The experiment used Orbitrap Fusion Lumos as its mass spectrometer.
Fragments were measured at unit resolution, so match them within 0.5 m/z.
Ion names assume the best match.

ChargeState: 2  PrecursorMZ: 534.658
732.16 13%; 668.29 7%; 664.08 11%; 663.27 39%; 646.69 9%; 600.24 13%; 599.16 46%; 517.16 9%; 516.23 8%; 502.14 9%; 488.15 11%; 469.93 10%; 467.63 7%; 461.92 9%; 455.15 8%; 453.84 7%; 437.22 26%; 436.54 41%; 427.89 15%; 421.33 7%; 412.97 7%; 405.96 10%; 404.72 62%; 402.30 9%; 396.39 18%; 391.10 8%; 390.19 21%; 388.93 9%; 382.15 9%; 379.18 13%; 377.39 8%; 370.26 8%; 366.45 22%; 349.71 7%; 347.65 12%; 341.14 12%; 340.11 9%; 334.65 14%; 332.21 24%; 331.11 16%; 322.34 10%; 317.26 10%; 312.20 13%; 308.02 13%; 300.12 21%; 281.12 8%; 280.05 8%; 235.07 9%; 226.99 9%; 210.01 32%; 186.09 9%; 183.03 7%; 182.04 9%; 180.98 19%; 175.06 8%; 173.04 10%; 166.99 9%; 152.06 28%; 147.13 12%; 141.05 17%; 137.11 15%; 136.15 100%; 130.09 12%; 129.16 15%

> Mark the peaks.
141.05 b2-H3PO4
281.12 y2
308.02 b3-H3PO4
437.22 y3
663.27 y5
664.08 y5 isotope
732.16 y6-H3PO4

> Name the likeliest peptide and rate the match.
S[Phospho]AS[Phospho]PERM[Oxidation]D, near certain